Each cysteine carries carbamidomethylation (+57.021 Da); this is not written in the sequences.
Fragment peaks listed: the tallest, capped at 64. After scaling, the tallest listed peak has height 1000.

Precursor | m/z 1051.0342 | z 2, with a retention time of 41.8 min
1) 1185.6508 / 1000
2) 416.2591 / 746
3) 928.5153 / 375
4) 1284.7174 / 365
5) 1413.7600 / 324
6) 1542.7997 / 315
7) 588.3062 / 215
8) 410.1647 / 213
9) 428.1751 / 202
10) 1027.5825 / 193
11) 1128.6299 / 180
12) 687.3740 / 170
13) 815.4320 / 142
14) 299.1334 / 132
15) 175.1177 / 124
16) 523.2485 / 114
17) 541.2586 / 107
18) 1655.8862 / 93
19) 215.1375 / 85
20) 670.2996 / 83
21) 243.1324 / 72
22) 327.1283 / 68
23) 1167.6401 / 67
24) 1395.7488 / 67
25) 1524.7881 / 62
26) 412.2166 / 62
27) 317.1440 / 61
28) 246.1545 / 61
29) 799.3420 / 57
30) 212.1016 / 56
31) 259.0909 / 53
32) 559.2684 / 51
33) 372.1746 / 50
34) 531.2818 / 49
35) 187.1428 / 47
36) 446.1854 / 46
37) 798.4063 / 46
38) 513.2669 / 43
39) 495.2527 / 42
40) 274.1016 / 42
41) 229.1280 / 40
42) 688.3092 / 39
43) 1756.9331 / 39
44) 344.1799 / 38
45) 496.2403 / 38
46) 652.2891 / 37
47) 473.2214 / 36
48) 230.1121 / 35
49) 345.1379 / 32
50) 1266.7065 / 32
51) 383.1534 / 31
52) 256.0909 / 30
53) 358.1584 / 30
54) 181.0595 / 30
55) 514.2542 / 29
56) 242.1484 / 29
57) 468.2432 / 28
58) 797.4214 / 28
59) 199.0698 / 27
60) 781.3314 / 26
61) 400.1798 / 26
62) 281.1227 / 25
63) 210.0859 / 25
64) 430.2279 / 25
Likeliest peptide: ESGATLEEVGTVLQVGDGIAR
Assignment confidence: 99%
Modifications: none; Formula: C88H149N25O34; Error: -7.6 ppm; Intensity explained: 88%; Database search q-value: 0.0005; Neutral mass: 2100.054 Da
Peak assignments:
m/z 175.12: y1
m/z 187.14: internal-TL-CO
m/z 199.07: b2-H2O
m/z 212.10: internal-GAT-H2O
m/z 215.14: internal-TL
m/z 229.13: y2-NH3
m/z 230.11: internal-GAT
m/z 242.15: internal-LQ
m/z 243.13: internal-LE
m/z 246.15: y2
m/z 256.09: b3-H2O
m/z 259.09: internal-EE
m/z 274.10: b3
m/z 317.14: a4
m/z 327.13: b4-H2O
m/z 344.18: internal-TLE
m/z 345.14: b4
m/z 358.16: internal-EEV
m/z 372.17: internal-LEE
m/z 400.18: internal-QVGD
m/z 416.26: y4
m/z 428.18: b5-H2O
m/z 446.19: b5
m/z 473.22: internal-TLEE
m/z 514.25: y5-NH3
m/z 531.28: y5
m/z 541.26: b6-H2O
m/z 559.27: b6
m/z 588.31: y6
m/z 670.30: b7-H2O
m/z 687.37: y7
m/z 688.31: b7
m/z 797.42: y8-H2O
m/z 798.41: y8-NH3
m/z 799.34: b8-H2O
m/z 815.43: y8
m/z 928.52: y9
m/z 1027.58: y10
m/z 1128.63: y11
m/z 1167.64: y12-H2O
m/z 1185.65: y12
m/z 1266.71: y13-H2O
m/z 1284.72: y13
m/z 1395.75: y14-H2O
m/z 1413.76: y14
m/z 1524.79: y15-H2O
m/z 1542.80: y15
m/z 1655.89: y16
m/z 1756.93: y17

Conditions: The analysed material came from Flavobacterium johnsoniae UW101. The sample: strain: UW101; material: soluble fraction; extract: SDS-PAGE gel bands, trypsin digest. The peptides come from proteins digested with trypsin. The peptides were measured on Orbitrap Fusion Lumos.